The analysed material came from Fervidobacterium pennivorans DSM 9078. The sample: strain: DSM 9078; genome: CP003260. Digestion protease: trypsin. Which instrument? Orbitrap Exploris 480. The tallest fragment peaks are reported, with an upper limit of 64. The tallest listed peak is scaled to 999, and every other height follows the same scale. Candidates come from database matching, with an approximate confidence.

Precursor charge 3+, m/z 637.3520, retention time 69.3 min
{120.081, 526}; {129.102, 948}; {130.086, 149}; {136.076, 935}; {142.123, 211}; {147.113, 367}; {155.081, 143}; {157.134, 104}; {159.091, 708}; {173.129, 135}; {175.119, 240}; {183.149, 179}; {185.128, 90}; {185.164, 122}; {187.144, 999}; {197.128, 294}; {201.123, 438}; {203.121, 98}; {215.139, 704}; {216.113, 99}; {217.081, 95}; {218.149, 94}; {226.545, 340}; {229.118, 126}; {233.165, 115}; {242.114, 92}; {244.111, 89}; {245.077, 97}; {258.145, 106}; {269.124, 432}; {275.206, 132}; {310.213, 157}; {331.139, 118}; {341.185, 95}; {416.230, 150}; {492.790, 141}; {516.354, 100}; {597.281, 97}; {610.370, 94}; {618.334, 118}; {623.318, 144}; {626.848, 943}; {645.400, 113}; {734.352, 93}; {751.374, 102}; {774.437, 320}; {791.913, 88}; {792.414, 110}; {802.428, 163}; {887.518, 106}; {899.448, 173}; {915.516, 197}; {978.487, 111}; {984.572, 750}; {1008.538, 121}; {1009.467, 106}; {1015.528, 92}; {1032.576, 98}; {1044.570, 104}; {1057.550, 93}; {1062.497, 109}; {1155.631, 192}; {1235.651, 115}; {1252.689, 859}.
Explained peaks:
- 129.102: y1-H2O
- 130.086: y1-NH3
- 147.113: y1
- 155.081: internal PG
- 157.134: internal AI-CO
- 159.091: Imm-W
- 173.129: internal IS-CO
- 185.128: internal AI
- 187.144: a2
- 197.128: b2-H2O
- 201.123: internal IS
- 215.139: b2
- 258.145: internal ISG
- 269.124: internal PGN
- 275.206: y2
- 310.213: b3-H2O
- 331.139: internal SGW
- 492.790: y9 2+
- 516.354: y5
- 618.334: y12-NH3 2+
- 626.848: y12 2+
- 645.400: y6
- 774.437: y7
- 791.913: y15 2+
- 792.414: y15 2+ isotope
- 887.518: y8
- 984.572: y9
- 1155.631: y11
- 1235.651: y12-NH3
- 1252.689: y12
Suggested sequence: ITISGWPGNPIEEGAIKK (99%)
Mods: none
Molecular formula: C87H140N22O26
Calculated monoisotopic mass: 1909.0309 Da
Intensity explained: 64%
Residues whose order the peaks leave open: I1-T2, S4-W6, G8-N9, G14-I16